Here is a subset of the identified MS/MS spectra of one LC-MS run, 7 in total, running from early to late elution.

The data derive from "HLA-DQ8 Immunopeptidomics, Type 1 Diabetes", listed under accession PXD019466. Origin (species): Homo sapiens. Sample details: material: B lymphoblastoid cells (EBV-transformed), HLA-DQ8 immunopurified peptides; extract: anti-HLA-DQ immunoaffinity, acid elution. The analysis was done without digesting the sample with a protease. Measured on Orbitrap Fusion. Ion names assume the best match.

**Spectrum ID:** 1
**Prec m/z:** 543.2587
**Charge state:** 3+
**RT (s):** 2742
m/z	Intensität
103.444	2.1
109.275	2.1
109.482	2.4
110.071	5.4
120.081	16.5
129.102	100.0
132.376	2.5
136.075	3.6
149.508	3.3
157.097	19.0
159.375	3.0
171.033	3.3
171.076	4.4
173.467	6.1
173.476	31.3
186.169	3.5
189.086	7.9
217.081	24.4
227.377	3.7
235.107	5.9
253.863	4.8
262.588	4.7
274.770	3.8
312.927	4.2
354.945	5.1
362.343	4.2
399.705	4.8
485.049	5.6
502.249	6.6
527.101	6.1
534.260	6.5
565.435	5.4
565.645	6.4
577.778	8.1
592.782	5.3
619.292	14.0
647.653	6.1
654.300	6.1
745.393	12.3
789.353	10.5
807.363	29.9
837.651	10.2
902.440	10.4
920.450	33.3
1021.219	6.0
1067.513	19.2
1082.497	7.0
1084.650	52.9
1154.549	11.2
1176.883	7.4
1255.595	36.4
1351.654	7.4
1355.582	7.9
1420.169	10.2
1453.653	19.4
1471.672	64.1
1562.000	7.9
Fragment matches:
mz,ion
807.363,y7
920.450,y8
1067.513,y9
534.260,y9^2
1154.549,y10
577.778,y10^2
1255.595,y11
1471.672,y13
157.097,b2
235.107,y2-H2O
789.353,y7-H2O
902.440,y8-H2O
619.292,y11-H2O^2
1453.653,y13-H2O
129.102,a2
171.076,int TS-H2O
189.086,int TS
217.081,int SE
110.071,imm H
120.081,imm F
Proposed peptides:
#1 GVSETSFLSKSDHSF [highly likely, 90%]

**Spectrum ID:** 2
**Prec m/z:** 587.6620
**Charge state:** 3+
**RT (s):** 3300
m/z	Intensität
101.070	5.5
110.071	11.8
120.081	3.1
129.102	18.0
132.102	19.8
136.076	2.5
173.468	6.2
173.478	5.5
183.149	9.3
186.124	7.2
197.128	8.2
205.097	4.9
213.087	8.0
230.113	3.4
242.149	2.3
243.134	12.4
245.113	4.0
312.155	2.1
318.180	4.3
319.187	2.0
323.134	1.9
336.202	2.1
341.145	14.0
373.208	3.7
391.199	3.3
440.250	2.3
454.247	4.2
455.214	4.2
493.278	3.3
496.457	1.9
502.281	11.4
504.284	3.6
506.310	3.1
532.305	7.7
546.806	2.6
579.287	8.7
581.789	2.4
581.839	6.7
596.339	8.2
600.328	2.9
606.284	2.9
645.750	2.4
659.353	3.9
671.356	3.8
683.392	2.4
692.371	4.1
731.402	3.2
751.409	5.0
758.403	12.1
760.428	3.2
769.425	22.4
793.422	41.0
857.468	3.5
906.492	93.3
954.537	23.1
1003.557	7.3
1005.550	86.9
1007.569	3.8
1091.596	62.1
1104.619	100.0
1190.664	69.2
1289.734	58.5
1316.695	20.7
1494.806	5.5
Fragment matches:
mz,ion
132.102,y1
186.124,b2
954.537,b9
1091.596,b10
1190.664,b11
1289.734,b12
751.409,b14^2
242.149,y2-H2O
243.134,y2-NH3
455.214,y4-NH3
197.128,int VP
213.087,int PD
312.155,int VPD
336.202,int VHV
341.145,int PDQ
101.070,imm Q
110.071,imm H
136.076,imm Y
Proposed peptides:
#1 GKPPQYIAVHVVPDQL [almost certain, 99%]

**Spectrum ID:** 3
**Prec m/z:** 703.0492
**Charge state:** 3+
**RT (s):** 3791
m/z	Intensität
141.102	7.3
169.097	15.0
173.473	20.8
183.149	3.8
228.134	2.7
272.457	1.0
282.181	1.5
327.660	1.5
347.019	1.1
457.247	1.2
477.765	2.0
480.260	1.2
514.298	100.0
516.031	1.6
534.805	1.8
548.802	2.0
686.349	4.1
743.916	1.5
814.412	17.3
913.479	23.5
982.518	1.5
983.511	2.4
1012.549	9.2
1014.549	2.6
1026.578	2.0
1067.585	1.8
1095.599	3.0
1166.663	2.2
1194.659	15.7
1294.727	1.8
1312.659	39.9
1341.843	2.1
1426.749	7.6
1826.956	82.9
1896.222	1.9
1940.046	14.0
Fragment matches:
mz,ion
514.298,y4
686.349,y6
814.412,y7
913.479,y8
457.247,y8^2
1012.549,y9
169.097,b2
282.181,b3
982.518,b9
1095.599,b10
1194.659,b11
141.102,a2
228.134,int VQ
Proposed peptides:
#1 APLPQDRGFLVVQGDPREL [highly likely, 90%]

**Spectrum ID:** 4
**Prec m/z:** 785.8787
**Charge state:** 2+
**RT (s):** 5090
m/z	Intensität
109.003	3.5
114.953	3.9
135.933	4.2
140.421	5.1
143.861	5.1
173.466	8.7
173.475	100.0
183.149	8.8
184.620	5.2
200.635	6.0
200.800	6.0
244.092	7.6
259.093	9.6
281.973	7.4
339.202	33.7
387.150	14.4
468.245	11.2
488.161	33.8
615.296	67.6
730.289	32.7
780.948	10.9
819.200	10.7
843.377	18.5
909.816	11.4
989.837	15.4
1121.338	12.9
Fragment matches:
mz,ion
615.296,y5
244.092,b2
488.161,b4
730.289,b6
843.377,b7
259.093,y2-H2O
387.150,y3-H2O
339.202,int PIQ
468.245,int PIQE
Proposed peptides:
#1 NEEDIEIIPIQEE [highly likely, 90%]

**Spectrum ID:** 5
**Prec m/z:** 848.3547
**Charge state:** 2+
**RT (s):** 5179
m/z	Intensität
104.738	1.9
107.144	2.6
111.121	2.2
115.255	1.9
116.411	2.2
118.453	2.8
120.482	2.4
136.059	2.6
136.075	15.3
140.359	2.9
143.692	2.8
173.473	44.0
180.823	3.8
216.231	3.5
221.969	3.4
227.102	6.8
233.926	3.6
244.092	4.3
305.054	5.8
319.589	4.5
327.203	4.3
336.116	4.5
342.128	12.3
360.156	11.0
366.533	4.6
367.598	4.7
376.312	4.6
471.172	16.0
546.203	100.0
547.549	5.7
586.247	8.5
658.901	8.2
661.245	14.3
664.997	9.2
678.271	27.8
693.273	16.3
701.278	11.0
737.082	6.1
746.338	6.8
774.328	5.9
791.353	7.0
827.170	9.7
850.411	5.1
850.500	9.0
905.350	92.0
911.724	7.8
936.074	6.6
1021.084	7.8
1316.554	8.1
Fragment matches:
mz,ion
546.203,y5
693.273,y6
905.350,y8
336.116,b3
678.271,b6
791.353,b7
661.245,b6-NH3
774.328,b7-NH3
227.102,int PE
244.092,int EN
327.203,int NVI
342.128,int PED
360.156,int PDF
471.172,int PEDE
586.247,int PDFPE
701.278,int PDFPED
136.075,imm Y
Proposed peptides:
#1 GDYENVIPDFPEDEG [highly likely, 90%]

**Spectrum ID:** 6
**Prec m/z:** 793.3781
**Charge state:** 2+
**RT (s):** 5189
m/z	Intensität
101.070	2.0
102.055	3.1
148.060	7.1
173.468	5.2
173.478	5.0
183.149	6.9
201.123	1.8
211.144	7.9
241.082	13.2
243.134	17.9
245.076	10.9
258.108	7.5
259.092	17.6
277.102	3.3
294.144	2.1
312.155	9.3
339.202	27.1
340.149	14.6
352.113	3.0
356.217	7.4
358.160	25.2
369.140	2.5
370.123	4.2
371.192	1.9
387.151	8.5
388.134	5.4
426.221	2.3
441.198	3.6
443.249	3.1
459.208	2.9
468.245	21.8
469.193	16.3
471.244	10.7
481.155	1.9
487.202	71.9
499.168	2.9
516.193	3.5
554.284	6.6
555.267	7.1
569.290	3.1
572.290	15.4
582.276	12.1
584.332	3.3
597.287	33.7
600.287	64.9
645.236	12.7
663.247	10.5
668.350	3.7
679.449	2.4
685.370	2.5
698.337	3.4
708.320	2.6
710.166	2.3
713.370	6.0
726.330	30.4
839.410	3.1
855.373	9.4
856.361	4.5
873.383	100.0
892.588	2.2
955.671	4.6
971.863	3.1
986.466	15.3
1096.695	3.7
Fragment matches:
mz,ion
148.060,y1
277.102,y2
663.247,y5
873.383,y7
986.466,y8
245.076,b2
358.160,b3
487.202,b4
600.287,b5
713.370,b6
259.092,y2-H2O
388.134,y3-H2O
645.236,y5-H2O
855.373,y7-H2O
856.361,y7-NH3
340.149,b3-H2O
469.193,b4-H2O
582.276,b5-H2O
102.055,a1
459.208,a4
572.290,a5
183.149,int IP-CO
211.144,int IP
243.134,int IE
258.108,int QE
339.202,int PIQ
356.217,int IEI
369.140,int QEE-H2O
371.192,int IQE
387.151,int QEE
468.245,int PIQE
471.244,int DIEI
516.193,int QEEE
597.287,int PIQEE
726.330,int PIQEEE
101.070,imm Q
Proposed peptides:
#1 EDIEIIPIQEEEE [almost certain, 99%]

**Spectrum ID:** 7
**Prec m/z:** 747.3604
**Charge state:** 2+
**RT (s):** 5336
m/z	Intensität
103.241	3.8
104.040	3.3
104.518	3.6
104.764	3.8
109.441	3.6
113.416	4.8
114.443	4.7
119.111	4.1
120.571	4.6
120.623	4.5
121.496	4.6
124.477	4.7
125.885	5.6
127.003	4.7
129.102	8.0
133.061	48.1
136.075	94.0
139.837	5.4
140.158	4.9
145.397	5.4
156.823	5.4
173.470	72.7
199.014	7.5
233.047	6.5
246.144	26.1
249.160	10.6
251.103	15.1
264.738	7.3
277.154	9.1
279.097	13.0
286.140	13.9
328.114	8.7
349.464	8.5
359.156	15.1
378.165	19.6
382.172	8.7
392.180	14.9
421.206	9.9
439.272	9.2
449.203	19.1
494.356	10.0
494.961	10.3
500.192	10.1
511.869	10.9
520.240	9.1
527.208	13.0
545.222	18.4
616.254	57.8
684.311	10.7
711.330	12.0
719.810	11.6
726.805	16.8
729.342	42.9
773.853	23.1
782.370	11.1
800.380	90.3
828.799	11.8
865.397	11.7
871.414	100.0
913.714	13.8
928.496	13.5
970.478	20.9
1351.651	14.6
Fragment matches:
mz,ion
133.061,y1
246.144,y2
545.222,b5
616.254,b6
729.342,b7
800.380,b8
871.414,b9
970.478,b10
392.180,y3-NH3
328.114,b3-H2O
527.208,b5-H2O
711.330,b7-H2O
782.370,b8-H2O
249.160,int YI-CO
251.103,int DY-CO
277.154,int YI
279.097,int DY
286.140,int AVD
359.156,int TEQ
378.165,int VDY
449.203,int AVDY
136.075,imm Y
Proposed peptides:
#1 DTEQAALAAVDYIN [almost certain, 99%]